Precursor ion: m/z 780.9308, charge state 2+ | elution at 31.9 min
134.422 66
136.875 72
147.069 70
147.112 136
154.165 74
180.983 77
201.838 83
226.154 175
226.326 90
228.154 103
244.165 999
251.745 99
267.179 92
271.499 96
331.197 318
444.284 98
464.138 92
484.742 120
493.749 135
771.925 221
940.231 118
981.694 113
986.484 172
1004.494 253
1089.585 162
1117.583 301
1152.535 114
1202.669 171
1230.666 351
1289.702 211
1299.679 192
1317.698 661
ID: TLRDVASSSSILSPK
Probability: 90%
Other contenders: n/a
Modified residues: none; Calculated mass: 1559.8519 Da; Cleavages seen: 5 of 14; Protein: Hypothetical lipoprotein (Fjoh_1435, A5FK08); Protein's organism: Flavobacterium johnsoniae; Order taken from the database: T1-S10
Peaks accounted for: y1 (147.112); y2 (244.165); y3 (331.197); y4 (444.284); b10 (1004.494); b11 (1117.583); b12 (1230.666); b13 (1317.698); y2-H2O (226.154); b10-H2O (986.484); b10-H2O++ (493.749); b13-H2O (1299.679); a11 (1089.585); a12 (1202.669); a13 (1289.702); precursor-H2O++ (771.925)

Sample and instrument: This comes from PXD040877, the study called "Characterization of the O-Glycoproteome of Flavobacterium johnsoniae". Organism: Flavobacterium johnsoniae UW101. The sample: strain: UW101; extract: SDS-PAGE gel bands, trypsin digest. Protease: trypsin. MS used: Orbitrap Fusion Lumos.